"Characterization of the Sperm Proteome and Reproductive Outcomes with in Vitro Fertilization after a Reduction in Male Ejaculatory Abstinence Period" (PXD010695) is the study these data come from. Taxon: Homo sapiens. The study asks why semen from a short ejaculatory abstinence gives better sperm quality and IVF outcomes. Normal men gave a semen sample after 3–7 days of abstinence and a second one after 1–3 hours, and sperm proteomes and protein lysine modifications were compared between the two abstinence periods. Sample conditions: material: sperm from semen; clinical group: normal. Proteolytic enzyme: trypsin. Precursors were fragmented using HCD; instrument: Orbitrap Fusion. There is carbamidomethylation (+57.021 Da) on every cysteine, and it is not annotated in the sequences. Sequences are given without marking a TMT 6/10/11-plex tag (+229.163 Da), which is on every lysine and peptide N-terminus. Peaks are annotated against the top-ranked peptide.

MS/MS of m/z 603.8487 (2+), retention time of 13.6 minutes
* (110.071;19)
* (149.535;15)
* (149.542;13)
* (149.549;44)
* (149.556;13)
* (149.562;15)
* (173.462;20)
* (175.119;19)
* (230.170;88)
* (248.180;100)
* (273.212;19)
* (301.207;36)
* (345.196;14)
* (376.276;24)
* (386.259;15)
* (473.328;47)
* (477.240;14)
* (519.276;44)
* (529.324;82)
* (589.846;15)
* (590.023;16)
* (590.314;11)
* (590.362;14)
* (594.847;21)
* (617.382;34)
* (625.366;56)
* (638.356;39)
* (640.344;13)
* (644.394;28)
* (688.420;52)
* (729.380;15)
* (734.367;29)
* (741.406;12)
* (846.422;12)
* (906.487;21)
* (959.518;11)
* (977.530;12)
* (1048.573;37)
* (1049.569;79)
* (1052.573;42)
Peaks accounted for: {"376.276": "y1", "473.328": "y2", "617.382": "y4", "688.420": "y5", "906.487": "y6", "301.207": "b1", "519.276": "b2", "590.314": "b3", "734.367": "b5", "273.212": "a1", "594.847": "p-18^2", "230.170": "tag ion"}
Putative peptide: AW(+31.99)AGSPK, probable
Modifications: dioxidation on W2
Molecular formula: C49[13C]8H89N11[15N]2O15
Calculated mass: 1205.6810 Da
Precursor error: +1.5 ppm
Backbone bonds with an ion: 5 of 6
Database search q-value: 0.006
Protein match: D-3-phosphoglycerate dehydrogenase (PHGDH, O43175)
Species: Homo sapiens
Precursor neutral mass: 1205.683 Da
Order not fixed by the main ion series: G4-S5